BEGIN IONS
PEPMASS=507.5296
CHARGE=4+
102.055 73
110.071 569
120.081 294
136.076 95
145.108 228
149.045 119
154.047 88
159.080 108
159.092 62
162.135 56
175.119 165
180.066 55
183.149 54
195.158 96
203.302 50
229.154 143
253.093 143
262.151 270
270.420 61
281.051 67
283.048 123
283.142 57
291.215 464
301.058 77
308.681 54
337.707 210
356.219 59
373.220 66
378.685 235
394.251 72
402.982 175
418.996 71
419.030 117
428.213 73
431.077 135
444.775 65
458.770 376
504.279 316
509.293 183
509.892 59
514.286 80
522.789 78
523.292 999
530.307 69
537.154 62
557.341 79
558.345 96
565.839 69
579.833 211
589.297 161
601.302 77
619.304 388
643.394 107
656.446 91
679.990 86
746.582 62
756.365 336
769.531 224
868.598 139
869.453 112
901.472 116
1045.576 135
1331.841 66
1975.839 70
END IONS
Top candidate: [+144.1021]-K[+144.1021]QELEEILHDLESR, 99%
Formula: C82[13C]6H147N23[15N]2O29
Theoretical neutral mass: 2026.0939 Da
Error: -2.2 ppm
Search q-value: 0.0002
Taxon: Mus musculus
Neutral mass: 2026.089 Da
Peak labels: 175.119 y1+, 262.151 y2+, 504.279 y4+, 619.304 y5+, 756.365 y6+, 378.685 y6++, 869.453 y7+, 337.707 b3++, 394.251 b4++, 458.770 b5++, 1045.576 b6+, 523.292 b6++, 579.833 b7++, 514.286 b6-H2O++, 253.093 int. HD, 356.219 int. EIL, 102.055 imm. E, 110.071 imm. H, 145.108 cleaved tag

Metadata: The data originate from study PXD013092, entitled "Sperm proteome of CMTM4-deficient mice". This sample is of Mus musculus origin. Sample conditions: material: sperm; itraq mix: Cmtm4 knockout and wild type. enzyme=trypsin. Spectrometer: Q Exactive.